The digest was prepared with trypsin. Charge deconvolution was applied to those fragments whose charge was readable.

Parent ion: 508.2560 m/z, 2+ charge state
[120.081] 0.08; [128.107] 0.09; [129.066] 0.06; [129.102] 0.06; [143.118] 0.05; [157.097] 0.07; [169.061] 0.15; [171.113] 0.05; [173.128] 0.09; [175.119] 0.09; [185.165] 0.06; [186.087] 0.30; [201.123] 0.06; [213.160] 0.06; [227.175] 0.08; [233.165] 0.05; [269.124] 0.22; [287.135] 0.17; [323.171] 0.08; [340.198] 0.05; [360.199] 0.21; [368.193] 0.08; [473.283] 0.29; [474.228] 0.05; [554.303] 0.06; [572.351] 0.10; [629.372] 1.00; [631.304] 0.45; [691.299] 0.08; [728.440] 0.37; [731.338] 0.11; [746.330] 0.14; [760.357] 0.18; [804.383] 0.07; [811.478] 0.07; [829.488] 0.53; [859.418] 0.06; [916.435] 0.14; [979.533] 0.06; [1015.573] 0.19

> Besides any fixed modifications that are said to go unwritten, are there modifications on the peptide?
No modification to report.

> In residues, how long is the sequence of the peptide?
A total of 9 residues.

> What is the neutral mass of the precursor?
It is 1014.497 Da, since (m/z − 1.00728) × 2 gives that value.

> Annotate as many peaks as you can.
129.102,a2
157.097,b2
175.119,y1
287.135,y2-NH3
631.304,y5
746.330,y6
859.418,y7
916.435,y8

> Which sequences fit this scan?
{"VGLDPTEER": 0.99}

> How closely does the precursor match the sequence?
Theoretical m/z = 508.2564, thus error = -0.7 ppm.